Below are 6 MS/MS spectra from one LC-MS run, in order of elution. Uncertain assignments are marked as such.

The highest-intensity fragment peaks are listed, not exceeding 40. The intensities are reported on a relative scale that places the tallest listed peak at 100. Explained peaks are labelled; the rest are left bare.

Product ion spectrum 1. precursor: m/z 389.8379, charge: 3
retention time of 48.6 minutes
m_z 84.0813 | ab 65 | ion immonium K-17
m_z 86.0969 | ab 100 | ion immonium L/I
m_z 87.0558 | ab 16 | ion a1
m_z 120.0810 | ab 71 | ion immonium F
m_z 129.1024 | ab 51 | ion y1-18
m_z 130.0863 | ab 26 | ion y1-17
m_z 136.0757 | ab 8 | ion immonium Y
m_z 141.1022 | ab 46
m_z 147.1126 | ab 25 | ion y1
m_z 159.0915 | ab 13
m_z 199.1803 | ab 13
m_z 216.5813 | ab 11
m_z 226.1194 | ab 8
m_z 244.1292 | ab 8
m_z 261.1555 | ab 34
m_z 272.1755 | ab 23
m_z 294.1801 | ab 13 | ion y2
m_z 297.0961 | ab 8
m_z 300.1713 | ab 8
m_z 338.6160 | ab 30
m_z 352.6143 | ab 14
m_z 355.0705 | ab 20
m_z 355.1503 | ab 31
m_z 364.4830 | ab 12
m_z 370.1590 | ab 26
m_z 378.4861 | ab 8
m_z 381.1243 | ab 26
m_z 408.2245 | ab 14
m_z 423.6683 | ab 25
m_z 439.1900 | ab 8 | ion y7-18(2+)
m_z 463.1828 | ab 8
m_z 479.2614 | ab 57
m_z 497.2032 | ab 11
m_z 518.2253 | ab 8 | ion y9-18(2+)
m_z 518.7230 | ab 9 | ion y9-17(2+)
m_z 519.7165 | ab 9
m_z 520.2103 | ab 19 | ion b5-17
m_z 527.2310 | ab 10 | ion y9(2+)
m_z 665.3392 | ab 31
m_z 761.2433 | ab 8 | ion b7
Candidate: NGTTYEGIFK + a calcium ion in place of two protons (+37.947 Da) (site open)
Confidence: weak
Observed mass: 1166.492 Da

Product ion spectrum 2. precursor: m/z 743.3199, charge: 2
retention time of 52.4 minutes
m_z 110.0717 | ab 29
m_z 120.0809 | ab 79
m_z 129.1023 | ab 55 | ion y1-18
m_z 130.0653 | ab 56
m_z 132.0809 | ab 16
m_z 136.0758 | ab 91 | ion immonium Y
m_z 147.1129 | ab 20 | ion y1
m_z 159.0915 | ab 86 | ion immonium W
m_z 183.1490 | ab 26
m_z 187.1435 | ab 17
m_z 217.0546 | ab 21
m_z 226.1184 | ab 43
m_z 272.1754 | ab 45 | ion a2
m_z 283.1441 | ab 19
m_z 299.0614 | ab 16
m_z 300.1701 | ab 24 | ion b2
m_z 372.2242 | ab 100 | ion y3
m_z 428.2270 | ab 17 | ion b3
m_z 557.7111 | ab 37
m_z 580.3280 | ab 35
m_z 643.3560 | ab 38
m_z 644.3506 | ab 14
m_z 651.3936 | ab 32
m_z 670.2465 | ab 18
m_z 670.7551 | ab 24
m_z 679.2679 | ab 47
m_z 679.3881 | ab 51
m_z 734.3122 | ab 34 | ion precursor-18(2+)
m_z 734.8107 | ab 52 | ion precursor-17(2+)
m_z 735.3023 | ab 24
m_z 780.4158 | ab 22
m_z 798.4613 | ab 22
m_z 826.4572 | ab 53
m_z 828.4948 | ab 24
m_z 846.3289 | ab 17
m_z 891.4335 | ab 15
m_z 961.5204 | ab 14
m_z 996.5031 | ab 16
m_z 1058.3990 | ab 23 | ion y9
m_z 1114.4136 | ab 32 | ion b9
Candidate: WLQPDSYADPQK and a calcium ion in place of two protons (+37.947 Da), position not fixed by the fragments
Confidence: weak
Observed mass: 1484.625 Da

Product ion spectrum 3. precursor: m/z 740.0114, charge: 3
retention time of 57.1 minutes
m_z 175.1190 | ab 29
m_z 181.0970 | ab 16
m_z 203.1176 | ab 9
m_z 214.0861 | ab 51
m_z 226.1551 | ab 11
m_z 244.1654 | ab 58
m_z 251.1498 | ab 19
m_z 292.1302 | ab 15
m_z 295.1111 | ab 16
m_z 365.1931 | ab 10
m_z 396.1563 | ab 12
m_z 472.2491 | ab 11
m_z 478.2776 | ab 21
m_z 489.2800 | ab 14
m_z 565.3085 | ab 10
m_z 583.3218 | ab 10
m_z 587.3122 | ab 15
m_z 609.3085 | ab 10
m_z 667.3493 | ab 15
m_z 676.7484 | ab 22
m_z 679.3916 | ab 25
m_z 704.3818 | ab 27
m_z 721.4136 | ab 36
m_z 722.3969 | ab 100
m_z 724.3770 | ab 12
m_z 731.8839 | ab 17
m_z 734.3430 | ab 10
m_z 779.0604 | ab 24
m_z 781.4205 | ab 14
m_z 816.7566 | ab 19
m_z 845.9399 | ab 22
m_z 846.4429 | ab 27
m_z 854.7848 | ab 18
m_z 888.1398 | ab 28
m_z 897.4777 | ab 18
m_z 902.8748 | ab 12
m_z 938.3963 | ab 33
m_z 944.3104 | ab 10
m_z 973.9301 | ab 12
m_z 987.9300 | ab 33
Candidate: unknown
Observed mass: 2217.012 Da

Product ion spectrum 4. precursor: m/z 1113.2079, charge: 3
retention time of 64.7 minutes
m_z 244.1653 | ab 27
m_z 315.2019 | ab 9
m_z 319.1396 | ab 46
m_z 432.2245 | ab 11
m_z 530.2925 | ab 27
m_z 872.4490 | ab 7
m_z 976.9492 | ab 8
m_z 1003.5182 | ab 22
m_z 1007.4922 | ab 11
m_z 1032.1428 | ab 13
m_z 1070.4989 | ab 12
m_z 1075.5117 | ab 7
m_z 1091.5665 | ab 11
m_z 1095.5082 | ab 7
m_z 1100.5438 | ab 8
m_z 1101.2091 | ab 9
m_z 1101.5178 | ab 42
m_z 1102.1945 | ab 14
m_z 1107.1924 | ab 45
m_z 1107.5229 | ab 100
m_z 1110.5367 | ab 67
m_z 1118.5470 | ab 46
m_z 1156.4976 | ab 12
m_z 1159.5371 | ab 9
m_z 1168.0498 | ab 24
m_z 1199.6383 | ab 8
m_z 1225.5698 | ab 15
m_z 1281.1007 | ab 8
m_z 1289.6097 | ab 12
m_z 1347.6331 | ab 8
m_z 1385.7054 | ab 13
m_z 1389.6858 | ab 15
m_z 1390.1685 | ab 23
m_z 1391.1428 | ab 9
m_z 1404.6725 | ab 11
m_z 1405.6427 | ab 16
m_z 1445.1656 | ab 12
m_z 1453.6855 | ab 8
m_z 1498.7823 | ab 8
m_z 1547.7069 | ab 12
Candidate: unknown
Observed mass: 3336.602 Da

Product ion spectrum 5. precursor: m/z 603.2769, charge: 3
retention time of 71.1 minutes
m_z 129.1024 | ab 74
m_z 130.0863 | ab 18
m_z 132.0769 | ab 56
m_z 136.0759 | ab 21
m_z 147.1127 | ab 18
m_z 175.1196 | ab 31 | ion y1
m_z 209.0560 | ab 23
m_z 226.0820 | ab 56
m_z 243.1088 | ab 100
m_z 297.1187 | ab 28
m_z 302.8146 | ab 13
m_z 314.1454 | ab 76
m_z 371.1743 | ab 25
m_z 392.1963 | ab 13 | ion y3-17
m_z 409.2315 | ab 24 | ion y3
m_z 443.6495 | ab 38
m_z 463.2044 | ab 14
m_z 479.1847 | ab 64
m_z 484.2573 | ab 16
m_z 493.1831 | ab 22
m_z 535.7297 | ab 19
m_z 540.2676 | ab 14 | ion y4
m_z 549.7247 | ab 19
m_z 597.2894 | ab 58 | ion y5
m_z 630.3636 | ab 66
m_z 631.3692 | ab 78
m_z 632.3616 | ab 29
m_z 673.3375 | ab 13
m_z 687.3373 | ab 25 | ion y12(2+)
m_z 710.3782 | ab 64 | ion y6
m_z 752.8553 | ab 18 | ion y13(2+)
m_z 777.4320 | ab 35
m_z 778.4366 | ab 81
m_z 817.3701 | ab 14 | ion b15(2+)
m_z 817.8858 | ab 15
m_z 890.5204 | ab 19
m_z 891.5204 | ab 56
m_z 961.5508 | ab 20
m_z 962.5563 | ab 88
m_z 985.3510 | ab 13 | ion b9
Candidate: SSEMGIENVILGMPHR with a calcium ion in place of two protons (+37.947 Da); the site is not settled
Confidence: strong
Protein: 2-oxoglutarate dehydrogenase-like, mitochondrial (Ogdhl, E9Q7L0)
Organism: Mus musculus
Observed mass: 1806.809 Da

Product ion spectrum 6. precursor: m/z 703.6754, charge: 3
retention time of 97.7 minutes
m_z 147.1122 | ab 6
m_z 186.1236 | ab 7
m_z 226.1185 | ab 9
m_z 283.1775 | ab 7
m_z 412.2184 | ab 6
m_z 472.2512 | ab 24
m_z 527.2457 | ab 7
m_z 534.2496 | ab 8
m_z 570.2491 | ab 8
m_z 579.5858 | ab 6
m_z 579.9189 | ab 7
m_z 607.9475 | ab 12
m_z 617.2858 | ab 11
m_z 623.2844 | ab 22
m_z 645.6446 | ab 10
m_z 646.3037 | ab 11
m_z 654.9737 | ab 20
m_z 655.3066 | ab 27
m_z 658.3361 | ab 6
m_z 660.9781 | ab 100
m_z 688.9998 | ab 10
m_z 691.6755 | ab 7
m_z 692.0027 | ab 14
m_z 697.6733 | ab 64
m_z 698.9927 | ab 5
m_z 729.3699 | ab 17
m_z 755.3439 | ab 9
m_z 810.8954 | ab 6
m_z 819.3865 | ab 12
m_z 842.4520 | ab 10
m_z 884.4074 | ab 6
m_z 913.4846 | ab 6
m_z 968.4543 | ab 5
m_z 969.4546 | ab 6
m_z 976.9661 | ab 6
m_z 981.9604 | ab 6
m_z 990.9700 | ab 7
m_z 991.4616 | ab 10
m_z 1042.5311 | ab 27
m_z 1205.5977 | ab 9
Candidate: no confident match
Observed mass: 2108.004 Da

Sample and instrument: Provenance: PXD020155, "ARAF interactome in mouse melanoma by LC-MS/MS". Sample from Mus musculus. Recorded for this sample: strain: NRAS-mutated mouse melanoma cells; material: cultured melanoma cells; medium: HAM F-12 with 10% fetal bovine serum; extract: anti-ARAF immunoprecipitation, on-bead tryptic digest. Proteolysis: trypsin. MS instrument: Q Exactive HF-X | fragmentation: HCD.